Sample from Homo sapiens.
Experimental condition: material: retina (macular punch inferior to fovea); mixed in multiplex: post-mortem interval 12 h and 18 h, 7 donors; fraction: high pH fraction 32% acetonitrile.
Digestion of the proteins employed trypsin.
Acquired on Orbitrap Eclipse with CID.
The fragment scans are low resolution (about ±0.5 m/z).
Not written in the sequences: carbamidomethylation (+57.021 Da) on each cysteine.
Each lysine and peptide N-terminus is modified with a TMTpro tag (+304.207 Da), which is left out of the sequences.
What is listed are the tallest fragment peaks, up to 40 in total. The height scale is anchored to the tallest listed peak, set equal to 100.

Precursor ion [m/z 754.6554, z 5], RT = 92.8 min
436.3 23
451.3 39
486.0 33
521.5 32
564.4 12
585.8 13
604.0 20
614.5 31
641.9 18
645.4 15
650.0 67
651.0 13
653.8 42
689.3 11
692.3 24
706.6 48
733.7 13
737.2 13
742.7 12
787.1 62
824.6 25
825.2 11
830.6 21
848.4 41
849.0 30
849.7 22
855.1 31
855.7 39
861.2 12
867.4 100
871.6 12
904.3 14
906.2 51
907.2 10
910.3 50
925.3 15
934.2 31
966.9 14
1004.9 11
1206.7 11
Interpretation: LNIIIVAEGAIDKN[+0.9840]GKPITSEDIK (fairly high)
Modified residues: deamidation on N14
Formula: C145[13C]28H294N32[15N]8O50
Theoretical neutral mass: 3768.2395 Da
Species: Homo sapiens
Matched peaks: 451.3 [y1]; 564.4 [y2]; 1206.7 [y8]; 604.0 [y8++]; 906.2 [y11++]; 787.1 [y13+++]; 824.6 [y14+++]; 867.4 [y16+++]; 910.3 [y17+++]; 934.2 [y18+++]; 966.9 [y19+++]; 1004.9 [y20+++]; 645.4 [b3]; 871.6 [b5]; 436.3 [b5++]; 925.3 [b18+++]; 848.4 [y15+++ or y10++]